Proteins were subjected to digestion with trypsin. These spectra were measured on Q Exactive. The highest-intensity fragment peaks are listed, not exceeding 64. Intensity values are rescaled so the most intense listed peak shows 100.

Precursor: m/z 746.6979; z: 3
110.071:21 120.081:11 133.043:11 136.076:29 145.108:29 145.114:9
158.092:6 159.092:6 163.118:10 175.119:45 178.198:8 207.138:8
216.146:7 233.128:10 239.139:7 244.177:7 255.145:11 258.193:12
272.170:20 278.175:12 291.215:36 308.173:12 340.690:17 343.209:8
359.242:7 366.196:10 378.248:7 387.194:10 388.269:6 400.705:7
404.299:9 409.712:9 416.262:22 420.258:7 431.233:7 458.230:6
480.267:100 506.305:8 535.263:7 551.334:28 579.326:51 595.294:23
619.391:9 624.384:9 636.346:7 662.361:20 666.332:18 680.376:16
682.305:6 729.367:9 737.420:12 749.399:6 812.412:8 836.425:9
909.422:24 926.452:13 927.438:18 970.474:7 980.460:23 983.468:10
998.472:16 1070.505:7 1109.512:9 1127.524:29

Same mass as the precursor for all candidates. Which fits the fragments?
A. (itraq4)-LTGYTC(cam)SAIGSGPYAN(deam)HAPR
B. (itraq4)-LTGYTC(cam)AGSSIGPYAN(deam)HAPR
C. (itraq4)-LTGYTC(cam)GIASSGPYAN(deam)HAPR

Choice A, (itraq4)-LTGYTC(cam)SAIGSGPYAN(deam)HAPR. Matched ions (b and y): 17 for A, 13 for B and 14 for C.

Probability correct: 0.99
Annotation: imm. H = 110.071, imm. C(cam) = 133.043, imm. Y = 136.076, tag ion = 145.108, y1-NH3 = 158.092, y1 = 175.119, y2-NH3 = 255.145, b1 = 258.193, y2 = 272.170, y3 = 343.209, b2 = 359.242, a3 = 388.269, b3 = 416.262, y4 = 480.267, a4 = 551.334, b4 = 579.326, y5 = 595.294, b5-H2O = 662.361, y6 = 666.332, b5 = 680.376, b7-H2O = 909.422, y8 = 926.452, b7 = 927.438, a8 = 970.474, b8-H2O = 980.460, y9 = 983.468, b8 = 998.472, y10 = 1070.505, y11-H2O = 1109.512, y11 = 1127.524